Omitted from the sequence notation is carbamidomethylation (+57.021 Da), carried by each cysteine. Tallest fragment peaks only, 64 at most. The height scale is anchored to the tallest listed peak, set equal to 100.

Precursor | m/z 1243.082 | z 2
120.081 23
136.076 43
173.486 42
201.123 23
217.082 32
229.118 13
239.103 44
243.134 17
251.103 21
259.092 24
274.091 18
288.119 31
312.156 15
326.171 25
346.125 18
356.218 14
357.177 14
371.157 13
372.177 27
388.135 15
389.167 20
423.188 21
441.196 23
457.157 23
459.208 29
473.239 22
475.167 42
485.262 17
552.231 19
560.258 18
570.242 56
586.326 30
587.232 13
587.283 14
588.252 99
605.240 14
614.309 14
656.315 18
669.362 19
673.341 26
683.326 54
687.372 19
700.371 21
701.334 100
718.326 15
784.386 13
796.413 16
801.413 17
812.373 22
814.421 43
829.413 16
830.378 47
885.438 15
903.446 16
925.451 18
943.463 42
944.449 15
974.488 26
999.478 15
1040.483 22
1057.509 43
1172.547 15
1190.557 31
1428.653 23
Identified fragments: 239.103 -> y2 +YG | 1428.653 -> y13 | 201.123 -> b2 +LS | 459.208 -> b4 +EE | 588.252 -> b5 +E | 701.334 -> b6 +I | 814.421 -> b7 +L | 943.463 -> b8 +E | 1057.509 -> b9 +N | 312.156 -> b3-H2O | 441.196 -> b4-H2O | 570.242 -> b5-H2O | 683.326 -> b6-H2O | 796.413 -> b7-H2O | 925.451 -> b8-H2O | 1040.483 -> b9-NH3 | 560.258 -> a5 | 673.341 -> a6 | 217.082 -> internal SE | 229.118 -> internal DL | 243.134 -> internal EI | 259.092 -> internal EE | 288.119 -> internal SEA | 326.171 -> internal PDL | 346.125 -> internal SEE | 356.218 -> internal EIL | 357.177 -> internal LEN | 372.177 -> internal EEI | 388.135 -> internal EEE | 389.167 -> internal TSEA | 473.239 -> internal PDLF | 475.167 -> internal SEEE | 485.262 -> internal EEIL | 586.326 -> internal PDLFL | 687.372 -> internal PDLFLT | 120.081 -> F immonium | 136.076 -> Y immonium
Top hit: LSEEEILENPDLFLTSEATDYG
Reliability: fairly high, 90%
Alternative assignments: none close
Molecular formula: C109H165N23O43
Monoisotopic mass: 2484.1432 Da
Bonds covered: 8 of 21
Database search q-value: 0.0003
Precursor neutral mass: 2484.149 Da
Specificity: one end was not made by the enzyme
Order not shown by the fragments: L1-S2, P10-D20, Y21-G22

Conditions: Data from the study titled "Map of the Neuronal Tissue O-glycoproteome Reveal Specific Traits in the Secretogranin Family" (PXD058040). This sample is of Homo sapiens origin. Sample conditions: strain: SH-SY5Y; material: conditioned culture medium (secretome); genotype: wild type; medium: serum-free RPMI. For digestion, trypsin was used. The instrument was Orbitrap Fusion, and the fragmentation method was HCD.